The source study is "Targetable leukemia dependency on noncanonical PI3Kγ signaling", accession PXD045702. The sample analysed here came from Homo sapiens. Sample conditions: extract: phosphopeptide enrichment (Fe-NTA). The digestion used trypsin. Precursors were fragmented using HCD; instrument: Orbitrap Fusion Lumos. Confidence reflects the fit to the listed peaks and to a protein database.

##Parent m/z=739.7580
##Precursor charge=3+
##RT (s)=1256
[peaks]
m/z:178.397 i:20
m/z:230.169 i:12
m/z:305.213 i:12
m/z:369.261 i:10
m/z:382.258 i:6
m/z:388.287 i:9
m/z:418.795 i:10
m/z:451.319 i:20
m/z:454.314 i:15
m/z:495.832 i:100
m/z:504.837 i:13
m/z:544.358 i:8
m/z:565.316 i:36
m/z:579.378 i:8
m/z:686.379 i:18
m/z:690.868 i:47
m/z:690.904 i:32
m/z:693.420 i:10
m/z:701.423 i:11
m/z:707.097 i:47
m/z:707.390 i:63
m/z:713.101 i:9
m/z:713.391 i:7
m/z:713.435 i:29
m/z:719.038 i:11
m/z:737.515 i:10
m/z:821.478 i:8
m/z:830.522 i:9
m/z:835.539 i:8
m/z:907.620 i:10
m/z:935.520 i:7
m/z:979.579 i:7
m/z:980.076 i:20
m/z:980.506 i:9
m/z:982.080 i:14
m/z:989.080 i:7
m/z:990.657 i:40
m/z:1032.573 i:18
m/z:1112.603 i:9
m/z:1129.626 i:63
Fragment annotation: 451.32 = y1, 579.38 = y2, 693.42 = y3, 821.48 = y4, 935.52 = y5, 1032.57 = y6, 1129.63 = y7, 565.32 = y7++, 737.52 = b1, 369.26 = b1++, 418.80 = b2++, 907.62 = b3, 454.31 = b3++, 1112.60 = y7-NH3, 990.66 = b4-H3PO4, 495.83 = b4-H3PO4++, 544.36 = b5-H3PO4++, 707.10 = precursor-H3PO4+++, 305.21 = tag ion
Top hit: (tmtpro)-K(tmtpro)VAT(ph)PPNQNQK(tmtpro), 99%
Modified residues: a TMTpro tag on the N-terminus, a TMTpro tag on K1, phosphorylation on T4 and a TMTpro tag on K11 | Formula: C76[13C]21H165N20[15N]6O29P | Intensity explained: 55% | Backbone bonds with an ion: 10 of 10 | Source protein: Transmembrane protein 214 (TMEM214, Q6NUQ4) | Taxon: Homo sapiens | Measured neutral mass: 2216.252 Da | Residues the ladder does not order: none